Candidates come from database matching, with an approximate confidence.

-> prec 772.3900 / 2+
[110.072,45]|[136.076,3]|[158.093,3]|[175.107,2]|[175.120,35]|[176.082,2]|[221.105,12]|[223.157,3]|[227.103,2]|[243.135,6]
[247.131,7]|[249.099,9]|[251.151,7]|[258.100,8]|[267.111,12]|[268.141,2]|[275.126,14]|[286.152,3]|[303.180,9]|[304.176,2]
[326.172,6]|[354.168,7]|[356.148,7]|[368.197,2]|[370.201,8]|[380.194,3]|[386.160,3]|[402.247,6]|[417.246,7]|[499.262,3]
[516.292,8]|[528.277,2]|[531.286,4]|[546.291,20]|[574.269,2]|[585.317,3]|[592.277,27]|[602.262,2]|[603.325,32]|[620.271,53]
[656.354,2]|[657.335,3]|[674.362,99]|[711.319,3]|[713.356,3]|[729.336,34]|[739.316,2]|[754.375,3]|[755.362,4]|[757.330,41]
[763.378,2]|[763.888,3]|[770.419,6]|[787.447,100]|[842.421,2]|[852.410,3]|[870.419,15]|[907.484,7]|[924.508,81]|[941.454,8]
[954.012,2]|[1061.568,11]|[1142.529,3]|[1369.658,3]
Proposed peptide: [Gln->pyro-Glu]-QEIEHHLASNVQR - firm
Modifications: cyclisation to pyroglutamate on the N-terminus; Calculated mass: 1542.7539 Da; Precursor mass error: +7.5 ppm; Matched intensity: 88%; Bond coverage: 10 of 12; Protein: Coiled-coil domain-containing protein 50 (CCDC50, Q8IVM0); Protein's organism: Homo sapiens; Neutral mass: 1542.765 Da; Order not fixed by the main ion series: Q1-I3
Ion assignments: 787.45 (y7), 674.36 (y6), 924.51 (y8), 620.27 (b5), 110.07 (imm. H), 757.33 (b6), 175.12 (y1), 729.34 (a6), 603.33 (y5), 592.28 (a5), 870.42 (b7), 275.13 (internal-HH), 267.11 (internal-EH), 1061.57 (y9), 249.10 (internal-EH-H2O), 303.18 (y2), 941.45 (b8), 516.29 (y4), 251.15 (internal-HL), 247.13 (internal-HH-CO), 907.48 (y8-NH3), 354.17 (b3), 770.42 (y7-NH3), 243.14 (internal-EI), 402.25 (y3), 326.17 (a3), 531.29 (y9²⁺), 223.16 (internal-HL-CO), 657.34 (y6-NH3), 286.15 (y2-NH3), 499.26 (y4-NH3), 380.19 (internal-IEH), 1369.66 (b12), 852.41 (b7-H2O), 1142.53 (b10), 585.32 (y5-H2O), 158.09 (y1-NH3), 842.42 (a7), 656.35 (y6-H2O), 602.26 (b5-H2O), 739.32 (b6-H2O), 763.38 (precursor-H2O²⁺)

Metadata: Sample origin: Homo sapiens. The method of fragmentation was HCD.